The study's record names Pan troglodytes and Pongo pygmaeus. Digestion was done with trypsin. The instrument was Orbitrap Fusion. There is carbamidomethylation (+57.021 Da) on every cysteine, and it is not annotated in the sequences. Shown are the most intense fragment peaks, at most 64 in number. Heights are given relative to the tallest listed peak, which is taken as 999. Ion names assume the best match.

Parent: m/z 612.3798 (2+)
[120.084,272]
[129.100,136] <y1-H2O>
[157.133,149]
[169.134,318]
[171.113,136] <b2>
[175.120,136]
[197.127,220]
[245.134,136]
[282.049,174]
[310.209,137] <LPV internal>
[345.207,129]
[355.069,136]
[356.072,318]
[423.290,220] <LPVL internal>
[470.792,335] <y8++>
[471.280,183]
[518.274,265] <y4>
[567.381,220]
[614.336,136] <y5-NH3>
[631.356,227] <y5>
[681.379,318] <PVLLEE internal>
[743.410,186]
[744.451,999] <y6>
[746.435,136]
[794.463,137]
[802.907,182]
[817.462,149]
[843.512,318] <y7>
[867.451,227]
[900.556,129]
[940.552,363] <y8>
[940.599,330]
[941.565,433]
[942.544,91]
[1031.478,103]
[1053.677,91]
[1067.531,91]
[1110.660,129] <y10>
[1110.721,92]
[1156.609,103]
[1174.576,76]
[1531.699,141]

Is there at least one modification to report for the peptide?
Modifications to report: none.

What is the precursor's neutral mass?
Applying (m/z − 1.00728) × 2 yields 1222.745 Da.

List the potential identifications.
* LGLPVLLEELK | secure, 99%

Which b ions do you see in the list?
b2.

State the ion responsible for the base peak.
The ion observed at m/z 744.451 is y6. It represents the last 6 residues (LLEELK), charge 1+.